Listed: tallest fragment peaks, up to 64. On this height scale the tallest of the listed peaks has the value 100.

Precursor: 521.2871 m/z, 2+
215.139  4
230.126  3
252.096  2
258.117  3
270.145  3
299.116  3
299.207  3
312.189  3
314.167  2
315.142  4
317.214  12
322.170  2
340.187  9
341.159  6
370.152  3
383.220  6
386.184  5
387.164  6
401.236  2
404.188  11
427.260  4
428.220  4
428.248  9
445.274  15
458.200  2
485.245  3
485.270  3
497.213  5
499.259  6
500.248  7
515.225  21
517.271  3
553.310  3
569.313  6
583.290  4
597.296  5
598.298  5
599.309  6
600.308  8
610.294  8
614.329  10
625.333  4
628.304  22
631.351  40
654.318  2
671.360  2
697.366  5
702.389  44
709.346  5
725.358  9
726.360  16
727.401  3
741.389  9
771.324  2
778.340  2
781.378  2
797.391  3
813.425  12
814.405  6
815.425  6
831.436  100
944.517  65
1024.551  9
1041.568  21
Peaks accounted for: y3 +IGK = 317.214 | y4 +Q = 445.274 | y5 +W = 631.351 | y6 +A = 702.389 | y7 +E = 831.436 | y8 +L = 944.517 | b3 +PLE = 340.187 | b5 +AW = 597.296 | b6 +Q = 725.358 | y3-H2O = 299.207 | y4-NH3 = 428.248 | y5-NH3 = 614.329 | y7-H2O = 813.425 | y7-NH3 = 814.405 | b3-H2O = 322.170 | a3 = 312.189 | a6 = 697.366 | precursor = 1041.568 | int. LEA = 314.167 | int. WQ = 315.142 | int. EAW = 387.164 | int. WQIG = 485.245 | int. LEAW = 500.248 | int. EAWQ = 515.225
Ranked matches:
1. PLEAWQIGK | 99%
Calculated mass: 1040.5655 Da | Precursor error: -5.6 ppm | Share of listed intensity explained: 67% | Backbone bonds with an ion: 6 of 8 | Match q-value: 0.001 | Precursor neutral mass: 1040.560 Da

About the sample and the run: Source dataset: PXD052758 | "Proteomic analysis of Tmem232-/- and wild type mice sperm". The sample originates from Mus musculus. The sample: material: sperm from caudal epididymis; time: 8 weeks old; multiplexed genotypes: Tmem232 knockout and wild type. The protease here was trypsin. Acquisition was done on timsTOF Pro. The software merged each recognised isotope cluster into one peak at charge 1.